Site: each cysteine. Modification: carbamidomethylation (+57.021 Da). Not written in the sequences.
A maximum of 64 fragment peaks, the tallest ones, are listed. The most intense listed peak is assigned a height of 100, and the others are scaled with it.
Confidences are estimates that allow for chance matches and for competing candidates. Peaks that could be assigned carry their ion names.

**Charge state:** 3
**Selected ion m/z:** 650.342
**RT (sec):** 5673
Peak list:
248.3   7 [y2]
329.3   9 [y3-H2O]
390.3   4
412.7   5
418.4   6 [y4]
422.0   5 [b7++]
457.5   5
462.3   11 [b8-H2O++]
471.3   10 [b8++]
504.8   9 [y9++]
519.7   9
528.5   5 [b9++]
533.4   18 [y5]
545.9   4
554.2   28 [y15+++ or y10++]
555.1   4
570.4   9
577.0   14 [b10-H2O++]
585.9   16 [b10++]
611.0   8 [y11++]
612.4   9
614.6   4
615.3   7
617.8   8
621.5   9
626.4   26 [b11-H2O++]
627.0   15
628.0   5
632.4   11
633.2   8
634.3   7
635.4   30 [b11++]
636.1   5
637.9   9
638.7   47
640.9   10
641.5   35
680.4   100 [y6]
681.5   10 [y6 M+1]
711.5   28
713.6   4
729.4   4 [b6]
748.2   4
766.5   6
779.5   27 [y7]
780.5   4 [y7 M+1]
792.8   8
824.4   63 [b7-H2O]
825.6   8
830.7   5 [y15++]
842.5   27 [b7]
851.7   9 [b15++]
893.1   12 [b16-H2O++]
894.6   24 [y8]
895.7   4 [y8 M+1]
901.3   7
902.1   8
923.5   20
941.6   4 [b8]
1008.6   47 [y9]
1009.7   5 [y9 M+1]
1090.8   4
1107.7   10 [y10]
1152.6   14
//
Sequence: ECKPTLIVNDVFDAVTK
Estimated confidence: 99%
Mods: only the fixed ones; Chemical formula: C86H141N21O28S; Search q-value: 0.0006; From protein: Mitochondrial hydrolase YKR070W (YKR070W, P36151); Precursor neutral mass: 1948.004 Da; Stretches of unproven order: E1-C2, K3-L6, A14-V15, T16-K17

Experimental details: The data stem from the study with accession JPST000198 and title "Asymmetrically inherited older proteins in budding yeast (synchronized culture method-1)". Species sampled: Saccharomyces cerevisiae. Sample conditions: material: mother cells; treatment: alpha-factor synchronization; time: one cell cycle after G1 release; fraction: fraction 4. The enzyme used for digestion was trypsin. Instrument | LTQ Orbitrap. Fragments were measured at unit resolution, so match them within 0.5 m/z.